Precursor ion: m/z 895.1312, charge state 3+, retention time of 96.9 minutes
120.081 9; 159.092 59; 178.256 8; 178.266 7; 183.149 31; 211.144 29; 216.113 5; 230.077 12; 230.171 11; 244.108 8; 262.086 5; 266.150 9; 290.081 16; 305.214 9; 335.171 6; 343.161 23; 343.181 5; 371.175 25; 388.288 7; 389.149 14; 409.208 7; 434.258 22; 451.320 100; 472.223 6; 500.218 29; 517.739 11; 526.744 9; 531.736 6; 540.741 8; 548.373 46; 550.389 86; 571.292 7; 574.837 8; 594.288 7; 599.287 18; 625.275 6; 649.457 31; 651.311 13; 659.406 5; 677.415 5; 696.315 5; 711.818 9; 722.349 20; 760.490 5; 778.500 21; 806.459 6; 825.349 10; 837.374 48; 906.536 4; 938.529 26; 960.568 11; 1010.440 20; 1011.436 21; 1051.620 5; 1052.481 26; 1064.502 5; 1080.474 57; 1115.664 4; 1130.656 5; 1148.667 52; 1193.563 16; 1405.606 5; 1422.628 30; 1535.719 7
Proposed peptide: (tmtpro)-EC(cam)GADGWINDIPLC(cam)EVVK(tmtpro) 99%
PTMs: a TMTpro tag on the N-terminus, carbamidomethylation on C2, carbamidomethylation on C14 and a TMTpro tag on K18
Molecular formula: C105[13C]14H189N25[15N]4O36S2
Monoisotopic mass: 2682.3643 Da
Backbone bonds with an ion: 15 of 17
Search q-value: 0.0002
Protein: Complement factor H (Cfh, P06909)
Fragment assignments:
y1: 451.32
y2: 550.39
y3: 649.46
y4: 778.50
y5: 938.53
y6: 1051.62
y7: 1148.67
y7²⁺: 574.84
b1: 434.26
b2: 594.29
b3: 651.31
b4: 722.35
b5: 837.37
b7: 1080.47
b8: 1193.56
b10: 1422.63
b11: 1535.72
y4-H2O: 760.49
y7-H2O: 1130.66
b10-NH3: 1405.61
a7: 1052.48
int IP-CO: 183.15
int IP: 211.14
int GW-CO: 216.11
int ND: 230.08
int GW: 244.11
int C(cam)E-CO: 262.09
int C(cam)E: 290.08
int IND: 343.16
int PLC(cam): 371.18
int C(cam)EV: 389.15
int DGWI: 472.22
int PLC(cam)E: 500.22
int PLC(cam)EV: 599.29
W immonium: 159.09
cleaved tag: 305.21

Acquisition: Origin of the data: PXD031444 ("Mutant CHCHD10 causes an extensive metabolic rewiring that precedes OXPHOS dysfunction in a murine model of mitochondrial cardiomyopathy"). This one is from Mus musculus. Sample details: material: heart. The enzyme used for digestion was trypsin. Spectra were acquired by HCD fragmentation; the instrument was Orbitrap Fusion Lumos.